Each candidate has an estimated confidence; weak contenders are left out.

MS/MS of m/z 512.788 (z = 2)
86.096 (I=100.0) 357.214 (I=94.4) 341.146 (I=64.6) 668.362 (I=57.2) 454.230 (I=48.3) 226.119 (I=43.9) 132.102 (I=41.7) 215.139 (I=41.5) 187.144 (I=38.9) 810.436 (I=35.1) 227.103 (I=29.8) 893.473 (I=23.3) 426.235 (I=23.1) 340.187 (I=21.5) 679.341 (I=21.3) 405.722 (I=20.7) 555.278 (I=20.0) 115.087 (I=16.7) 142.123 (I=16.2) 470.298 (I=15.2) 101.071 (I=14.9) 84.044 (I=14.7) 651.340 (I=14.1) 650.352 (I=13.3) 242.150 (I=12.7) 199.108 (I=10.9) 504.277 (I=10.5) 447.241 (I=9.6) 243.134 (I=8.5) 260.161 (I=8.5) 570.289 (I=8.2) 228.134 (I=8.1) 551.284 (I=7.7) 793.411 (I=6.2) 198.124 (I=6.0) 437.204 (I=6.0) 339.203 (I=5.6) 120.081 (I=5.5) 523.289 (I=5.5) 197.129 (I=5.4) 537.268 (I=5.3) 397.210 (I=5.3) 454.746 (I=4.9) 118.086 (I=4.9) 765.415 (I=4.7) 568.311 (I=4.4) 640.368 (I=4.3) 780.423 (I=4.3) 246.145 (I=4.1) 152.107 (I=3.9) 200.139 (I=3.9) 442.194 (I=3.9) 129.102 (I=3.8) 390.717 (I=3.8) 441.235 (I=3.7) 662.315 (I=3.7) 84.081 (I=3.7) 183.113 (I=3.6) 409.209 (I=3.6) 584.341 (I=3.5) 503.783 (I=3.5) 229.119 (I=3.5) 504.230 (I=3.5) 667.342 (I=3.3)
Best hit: ITPENLPQI
Confidence in the match: firm, 99%
Calculated monoisotopic mass: 1023.5601 Da | Share of listed intensity explained: 83% | Bonds covered: 6 of 8 | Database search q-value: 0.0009 | Source protein: Matrin-3 (MATR3, P43243) | Organism: Homo sapiens | Precursor neutral mass: 1023.561 Da | Order not shown by the fragments: I1-T2, P3-E4
Interpreted peaks: 84.044 = Imm-E-H2O; 86.096 = Imm-L/I; 101.071 = Imm-Q; 132.102 = y(1); 187.144 = a(2); 197.129 = b(2)-H2O; 198.124 = internal PQ-CO; 199.108 = internal TP; 200.139 = internal NL-CO; 215.139 = b(2); 226.119 = internal PQ; 227.103 = internal PE; 228.134 = internal NL; 242.150 = y(2)-H2O; 243.134 = y(2)-NH3; 260.161 = y(2); 339.203 = y(3)-H2O; 340.187 = y(3)-NH3; 341.146 = internal PEN; 357.214 = y(3); 441.235 = b(4); 442.194 = internal TPEN; 454.230 = internal PENL; 470.298 = y(4); 503.783 = parent-H2O 2+; 504.277 = parent-NH3 2+; 537.268 = b(5)-H2O; 551.284 = internal PENLP; 555.278 = b(5); 584.341 = y(5); 640.368 = a(6); 650.352 = b(6)-H2O; 651.340 = b(6)-NH3; 668.362 = b(6); 679.341 = internal PENLPQ; 765.415 = b(7); 793.411 = y(7)-NH3; 810.436 = y(7); 893.473 = b(8)

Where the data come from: Organism: Homo sapiens. The sample: run type: fraction series; strain: SK-N-MC expressing HLA-A*02:01; material: cells; health: Ewing sarcoma; treatment: interferon gamma; dose: 100 IU/mL; time: 24 h; extract: HLA class I peptides (bb7.2 immunoprecipitation); fraction: 10. The experiment did not involve protease digestion of the sample. The measurements used Orbitrap Fusion as the mass spectrometer and HCD for fragmentation.